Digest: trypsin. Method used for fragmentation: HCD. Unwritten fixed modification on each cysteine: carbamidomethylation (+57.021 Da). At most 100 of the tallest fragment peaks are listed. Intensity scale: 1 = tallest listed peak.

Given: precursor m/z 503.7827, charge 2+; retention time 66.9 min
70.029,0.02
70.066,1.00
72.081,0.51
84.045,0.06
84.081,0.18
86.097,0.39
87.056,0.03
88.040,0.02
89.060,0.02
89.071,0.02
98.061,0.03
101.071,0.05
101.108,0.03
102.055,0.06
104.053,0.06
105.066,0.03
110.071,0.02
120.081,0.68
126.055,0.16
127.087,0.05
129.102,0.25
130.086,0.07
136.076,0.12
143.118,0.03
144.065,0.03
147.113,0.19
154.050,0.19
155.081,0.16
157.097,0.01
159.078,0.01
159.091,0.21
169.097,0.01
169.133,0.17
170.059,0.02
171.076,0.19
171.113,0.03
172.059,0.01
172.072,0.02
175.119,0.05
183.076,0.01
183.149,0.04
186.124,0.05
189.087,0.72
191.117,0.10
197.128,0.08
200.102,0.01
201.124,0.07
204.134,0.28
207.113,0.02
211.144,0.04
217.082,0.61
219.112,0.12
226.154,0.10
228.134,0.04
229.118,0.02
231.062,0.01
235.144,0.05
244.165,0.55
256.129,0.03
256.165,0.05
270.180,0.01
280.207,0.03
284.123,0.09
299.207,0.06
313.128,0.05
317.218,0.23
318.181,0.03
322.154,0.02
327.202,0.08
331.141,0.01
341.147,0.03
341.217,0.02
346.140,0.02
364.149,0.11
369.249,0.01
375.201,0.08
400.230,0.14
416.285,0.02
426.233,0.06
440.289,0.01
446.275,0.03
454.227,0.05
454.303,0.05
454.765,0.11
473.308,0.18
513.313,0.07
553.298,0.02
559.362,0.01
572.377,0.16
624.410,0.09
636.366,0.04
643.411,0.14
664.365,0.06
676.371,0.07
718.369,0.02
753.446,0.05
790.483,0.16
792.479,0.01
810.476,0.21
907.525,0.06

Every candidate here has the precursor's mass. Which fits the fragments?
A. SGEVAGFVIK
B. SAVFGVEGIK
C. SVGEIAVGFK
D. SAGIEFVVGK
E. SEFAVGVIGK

E, that is, SEFAVGVIGK. The matched b and y ions number 1 for A, 3 for B, 1 for C, 3 for D and 10 for E.

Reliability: 0.99
Ion assignments: immonium V 72.08; immonium E-18 84.05; immonium K-17 84.08; immonium L/I 86.10; immonium K 101.11; immonium E 102.06; immonium F 120.08; y_1-18 129.10; y_1-17 130.09; int(AV-28) 143.12; y_1 147.11; int(VG) 157.10; int(AV) 171.11; y_2-18 186.12; a_2 189.09; int(FA-28) 191.12; y_2 204.13; b_2 217.08; int(FA) 219.11; int(AVG) 228.13; int(VGV) 256.17; int(GVI) 270.18; y_3-18 299.21; y_3 317.22; int(FAV) 318.18; int(AVGV) 327.20; b_3-18 346.14; b_3 364.15; int(VGVI) 369.25; int(FAVG) 375.20; y_4 416.29; y_5 473.31; y_6 572.38; y_7 643.41; y_8 790.48